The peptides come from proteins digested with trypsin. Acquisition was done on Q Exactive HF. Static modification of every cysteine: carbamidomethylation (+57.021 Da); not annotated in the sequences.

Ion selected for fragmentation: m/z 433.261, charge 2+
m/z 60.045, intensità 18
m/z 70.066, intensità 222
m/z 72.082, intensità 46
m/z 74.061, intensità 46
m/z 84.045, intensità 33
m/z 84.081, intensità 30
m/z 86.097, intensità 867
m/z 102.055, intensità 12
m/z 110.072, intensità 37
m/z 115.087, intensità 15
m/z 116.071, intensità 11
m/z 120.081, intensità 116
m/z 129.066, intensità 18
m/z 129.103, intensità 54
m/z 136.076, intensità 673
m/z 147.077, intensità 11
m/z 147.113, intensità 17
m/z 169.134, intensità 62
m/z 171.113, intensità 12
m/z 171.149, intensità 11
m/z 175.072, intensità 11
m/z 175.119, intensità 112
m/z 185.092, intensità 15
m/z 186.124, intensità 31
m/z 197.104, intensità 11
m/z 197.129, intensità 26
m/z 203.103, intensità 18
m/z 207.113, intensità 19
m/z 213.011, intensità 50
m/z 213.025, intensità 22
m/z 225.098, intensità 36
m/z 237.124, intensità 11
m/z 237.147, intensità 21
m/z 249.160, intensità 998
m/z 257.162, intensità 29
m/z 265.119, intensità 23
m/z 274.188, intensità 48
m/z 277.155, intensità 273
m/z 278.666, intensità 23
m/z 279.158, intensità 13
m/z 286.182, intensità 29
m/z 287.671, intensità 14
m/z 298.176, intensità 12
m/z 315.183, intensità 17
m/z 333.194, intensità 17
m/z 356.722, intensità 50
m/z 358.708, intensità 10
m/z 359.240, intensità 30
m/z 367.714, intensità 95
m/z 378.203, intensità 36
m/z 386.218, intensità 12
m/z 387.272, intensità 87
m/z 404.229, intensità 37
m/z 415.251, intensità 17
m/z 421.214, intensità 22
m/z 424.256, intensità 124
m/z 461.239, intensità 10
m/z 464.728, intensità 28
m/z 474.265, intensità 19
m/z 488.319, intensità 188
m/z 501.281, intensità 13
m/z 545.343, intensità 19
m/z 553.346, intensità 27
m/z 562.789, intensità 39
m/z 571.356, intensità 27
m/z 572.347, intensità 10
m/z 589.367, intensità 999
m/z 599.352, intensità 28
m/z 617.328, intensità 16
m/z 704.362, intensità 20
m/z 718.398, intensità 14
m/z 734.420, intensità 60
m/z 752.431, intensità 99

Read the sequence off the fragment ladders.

The precursor is at m/z 433.261, its charge is 2+, and its neutral mass is 864.507 Da.

Here is the y series, read from the C-terminus and starting from water plus a proton (19.018):
y1 175.119: +156.101 = R
y2 274.188: +99.069 = V
y3 387.272: +113.084 = L/I
y4 488.319: +101.047 = T
y5 589.367: +101.048 = T
y6 752.431: +163.064 = Y
Mass difference, last y ion to MH+: 113.08 = L/I

Here is the b series, read from the N-terminus and starting from a proton (1.007):
b2 277.155: +276.148 = possibly L/I + Y (order not shown)
b3 378.203: +101.048 = T

Record: peptide LYTTIVR, matched; mass 864.507 Da, calculated. Telling L from I takes more than these masses.

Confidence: 99%
Interpreted peaks:
y1: 175.119
y2: 274.188
y3: 387.272
y4: 488.319
y5: 589.367
y6: 752.431
b2: 277.155
b3: 378.203
y2-NH3: 257.162
y5-H2O: 571.356
y5-NH3: 572.347
y5-H2O^2: 286.182
y6-H2O: 734.420
y6-H2O^2: 367.714
b4-H2O: 461.239
a2: 249.160
prec-H2O^2: 424.256
int(TT-H2O): 185.092
int(TT): 203.103
int(YT-CO): 237.124
int(YT): 265.119
V immonium: 72.082
T immonium: 74.061
L/I immonium: 86.097
Y immonium: 136.076